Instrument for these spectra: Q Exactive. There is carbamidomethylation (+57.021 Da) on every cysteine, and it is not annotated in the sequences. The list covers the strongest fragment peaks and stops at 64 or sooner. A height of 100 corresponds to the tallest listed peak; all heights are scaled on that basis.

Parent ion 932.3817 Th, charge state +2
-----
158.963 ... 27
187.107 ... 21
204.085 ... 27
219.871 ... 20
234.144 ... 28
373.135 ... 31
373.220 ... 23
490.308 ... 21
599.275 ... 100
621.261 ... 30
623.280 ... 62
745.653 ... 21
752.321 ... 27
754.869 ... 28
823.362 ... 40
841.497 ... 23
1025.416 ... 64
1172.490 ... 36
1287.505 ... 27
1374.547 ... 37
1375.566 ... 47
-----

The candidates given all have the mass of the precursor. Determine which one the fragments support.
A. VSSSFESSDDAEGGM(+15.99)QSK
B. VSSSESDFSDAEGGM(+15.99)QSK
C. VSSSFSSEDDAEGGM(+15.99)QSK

The peptide is VSSSESDFSDAEGGM(+15.99)QSK (B).

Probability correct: 99%
Assigned peaks: 187.107 [b2]; 234.144 [y2]; 373.135 [DAEG internal]; 623.280 [y6]; 752.321 [y7]; 823.362 [y8]; 1025.416 [y10]; 1172.490 [y11]; 1287.505 [y12]; 1374.547 [y13]; 1375.566 [y13 M+1]